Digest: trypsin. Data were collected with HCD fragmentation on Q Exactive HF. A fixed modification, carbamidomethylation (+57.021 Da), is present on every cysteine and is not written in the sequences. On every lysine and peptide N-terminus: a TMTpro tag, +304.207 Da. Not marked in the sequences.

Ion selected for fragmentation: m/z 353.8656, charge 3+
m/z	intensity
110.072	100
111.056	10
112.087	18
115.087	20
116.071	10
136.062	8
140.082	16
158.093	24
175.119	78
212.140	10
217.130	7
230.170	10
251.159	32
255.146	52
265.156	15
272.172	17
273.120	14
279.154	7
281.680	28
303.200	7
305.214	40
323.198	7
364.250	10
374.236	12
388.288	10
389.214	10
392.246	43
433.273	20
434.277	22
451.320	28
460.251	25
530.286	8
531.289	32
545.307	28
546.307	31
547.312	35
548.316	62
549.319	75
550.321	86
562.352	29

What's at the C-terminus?
R (arginine).

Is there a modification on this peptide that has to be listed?
No, there is none to report.

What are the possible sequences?
1) SHAAVDR: 0.99

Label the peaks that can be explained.
y1 175.119, y3 389.214, y4 460.251, y5 531.289, b1 392.246, b2²⁺ 265.156, y1-NH3 158.093, y2-NH3 273.120, a1 364.250, H immonium 110.072, R-NH3 immonium 112.087, whole tag 305.214